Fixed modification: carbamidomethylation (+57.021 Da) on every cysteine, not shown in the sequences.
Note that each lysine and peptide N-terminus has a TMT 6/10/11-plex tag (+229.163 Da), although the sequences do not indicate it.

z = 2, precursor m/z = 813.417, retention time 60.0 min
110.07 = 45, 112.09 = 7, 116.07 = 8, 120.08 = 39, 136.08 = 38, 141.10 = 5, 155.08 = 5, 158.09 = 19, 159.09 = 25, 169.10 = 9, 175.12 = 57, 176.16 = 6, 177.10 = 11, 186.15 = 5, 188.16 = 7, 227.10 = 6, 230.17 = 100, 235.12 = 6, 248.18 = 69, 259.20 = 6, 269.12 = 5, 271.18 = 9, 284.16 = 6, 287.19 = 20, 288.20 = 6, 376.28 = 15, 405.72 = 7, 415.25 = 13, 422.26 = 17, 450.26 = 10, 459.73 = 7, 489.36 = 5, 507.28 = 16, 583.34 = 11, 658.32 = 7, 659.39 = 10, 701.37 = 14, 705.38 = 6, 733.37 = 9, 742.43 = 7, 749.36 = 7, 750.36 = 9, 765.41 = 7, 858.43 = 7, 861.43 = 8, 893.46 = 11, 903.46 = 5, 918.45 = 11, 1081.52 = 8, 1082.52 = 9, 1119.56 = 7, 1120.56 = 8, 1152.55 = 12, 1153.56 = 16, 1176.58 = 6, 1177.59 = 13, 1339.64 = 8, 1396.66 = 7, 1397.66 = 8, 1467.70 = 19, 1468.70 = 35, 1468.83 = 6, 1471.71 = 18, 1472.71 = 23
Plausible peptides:
* GYGPEQGYAWLR, probability 99%
Modified residues: only the fixed ones; Monoisotopic mass: 1624.8201 Da; Backbone bonds with an ion: 10 of 11; Neutral mass: 1624.819 Da
Fragment annotation: 175.12 = y1 | 288.20 = y2 | 765.41 = y6 | 893.46 = y7 | 1119.56 = y9 | 1176.58 = y10 | 1339.64 = y11 | 287.19 = b1 | 450.26 = b2 | 507.28 = b3 | 733.37 = b5 | 861.43 = b6 | 918.45 = b7 | 1081.52 = b8 | 1152.55 = b9 | 158.09 = y1-NH3 | 271.18 = y2-NH3 | 259.20 = a1 | 422.26 = a2 | 705.38 = a5 | 112.09 = imm. R-NH3 | 136.08 = imm. Y | 159.09 = imm. W | 230.17 = intact tag | 1082.52 = b8 iso1 | 1120.56 = y9 iso1 | 1153.56 = b9 iso1

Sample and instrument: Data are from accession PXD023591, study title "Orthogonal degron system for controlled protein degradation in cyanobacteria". Sample: Synechococcus elongatus PCC 7942 = FACHB-805. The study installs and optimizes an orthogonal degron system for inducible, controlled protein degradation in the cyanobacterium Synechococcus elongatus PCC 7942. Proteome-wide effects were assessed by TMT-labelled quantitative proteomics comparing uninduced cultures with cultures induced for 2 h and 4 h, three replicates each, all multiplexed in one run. Conditions of this sample: strain: PCC 7942; method: TMT labelling, nanoLC-MS/MS Q Exactive HF-X, HCD DDA; mixed conditions: uninduced, 2 h induced, 4 h induced degron system (3 replicates each). Digestion enzyme: trypsin.